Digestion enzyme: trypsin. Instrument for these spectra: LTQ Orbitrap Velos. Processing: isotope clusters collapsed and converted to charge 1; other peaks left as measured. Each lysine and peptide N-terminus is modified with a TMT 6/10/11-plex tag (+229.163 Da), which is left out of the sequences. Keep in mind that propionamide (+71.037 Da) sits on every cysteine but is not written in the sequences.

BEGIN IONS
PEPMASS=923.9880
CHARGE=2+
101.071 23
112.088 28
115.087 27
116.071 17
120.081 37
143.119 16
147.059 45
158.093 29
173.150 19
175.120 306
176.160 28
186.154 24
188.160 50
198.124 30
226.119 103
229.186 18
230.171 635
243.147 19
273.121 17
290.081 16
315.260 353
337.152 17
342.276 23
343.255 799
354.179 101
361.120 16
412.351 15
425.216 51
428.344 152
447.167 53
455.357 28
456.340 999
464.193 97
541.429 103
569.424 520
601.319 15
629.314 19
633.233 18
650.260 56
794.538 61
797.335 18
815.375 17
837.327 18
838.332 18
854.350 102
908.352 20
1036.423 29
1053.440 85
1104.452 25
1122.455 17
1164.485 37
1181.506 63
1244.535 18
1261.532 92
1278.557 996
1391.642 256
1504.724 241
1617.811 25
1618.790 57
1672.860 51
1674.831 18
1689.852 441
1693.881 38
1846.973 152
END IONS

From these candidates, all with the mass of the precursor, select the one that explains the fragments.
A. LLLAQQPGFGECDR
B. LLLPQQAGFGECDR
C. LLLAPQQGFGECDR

Choose B, LLLPQQAGFGECDR.

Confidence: almost certain
Fragment matches:
* 175.120 = y1
* 464.193 = y3
* 650.260 = y5
* 797.335 = y6
* 854.350 = y7
* 1053.440 = y9
* 1181.506 = y10
* 1278.557 = y11
* 1391.642 = y12
* 1504.724 = y13
* 343.255 = b1
* 456.340 = b2
* 569.424 = b3
* 794.538 = b5
* 1672.860 = b13
* 158.093 = y1-NH3
* 273.121 = y2-NH3
* 447.167 = y3-NH3
* 633.233 = y5-NH3
* 837.327 = y7-NH3
* 908.352 = y8-NH3
* 1036.423 = y9-NH3
* 1164.485 = y10-NH3
* 1261.532 = y11-NH3
* 315.260 = a1
* 428.344 = a2
* 541.429 = a3
* 1846.973 = precursor
* 198.124 = int PQ-CO
* 226.119 = int PQ
* 290.081 = int CD
* 354.179 = int PQQ
* 361.120 = int GEC
* 425.216 = int PQQA
* 101.071 = imm(Q)
* 112.088 = imm(R-NH3)
* 120.081 = imm(F)
* 230.171 = intact tag
* 838.332 = y7-NH3 M+1